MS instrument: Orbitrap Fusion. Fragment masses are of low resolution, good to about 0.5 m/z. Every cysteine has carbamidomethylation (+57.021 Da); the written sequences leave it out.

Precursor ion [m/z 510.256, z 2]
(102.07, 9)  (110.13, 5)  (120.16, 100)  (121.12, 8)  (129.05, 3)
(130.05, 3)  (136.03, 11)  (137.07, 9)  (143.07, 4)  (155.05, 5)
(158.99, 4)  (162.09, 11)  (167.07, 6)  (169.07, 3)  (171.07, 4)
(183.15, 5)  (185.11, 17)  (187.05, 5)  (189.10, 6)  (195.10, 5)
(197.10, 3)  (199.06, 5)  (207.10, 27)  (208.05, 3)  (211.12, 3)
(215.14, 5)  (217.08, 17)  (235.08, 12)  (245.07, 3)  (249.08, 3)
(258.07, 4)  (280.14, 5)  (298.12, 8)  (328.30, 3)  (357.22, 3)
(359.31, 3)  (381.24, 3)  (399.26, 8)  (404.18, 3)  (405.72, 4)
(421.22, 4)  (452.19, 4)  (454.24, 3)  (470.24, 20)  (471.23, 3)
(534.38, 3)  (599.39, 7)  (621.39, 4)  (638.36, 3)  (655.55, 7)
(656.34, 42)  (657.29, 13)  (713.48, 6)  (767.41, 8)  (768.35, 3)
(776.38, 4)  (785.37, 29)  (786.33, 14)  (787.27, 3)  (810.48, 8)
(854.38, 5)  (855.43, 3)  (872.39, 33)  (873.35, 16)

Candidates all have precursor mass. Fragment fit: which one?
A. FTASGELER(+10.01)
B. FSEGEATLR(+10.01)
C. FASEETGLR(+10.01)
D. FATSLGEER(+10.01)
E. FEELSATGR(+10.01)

B fits best.

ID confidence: firm, 99%
Ion assignments:
mz,ion
167.07,y1-H2O
185.11,y1
207.10,a2
217.08,b2-H2O
235.08,b2
280.14,y2-H2O
298.12,y2
381.24,y3-H2O
399.26,y3
421.22,b4
452.19,y4-H2O
470.24,y4
471.23,y4 13C
599.39,y5
638.36,y6-H2O
656.34,y6
657.29,y6 13C
767.41,y7-H2O
785.37,y7
786.33,y7 13C
854.38,y8-H2O
872.39,y8
873.35,y8 13C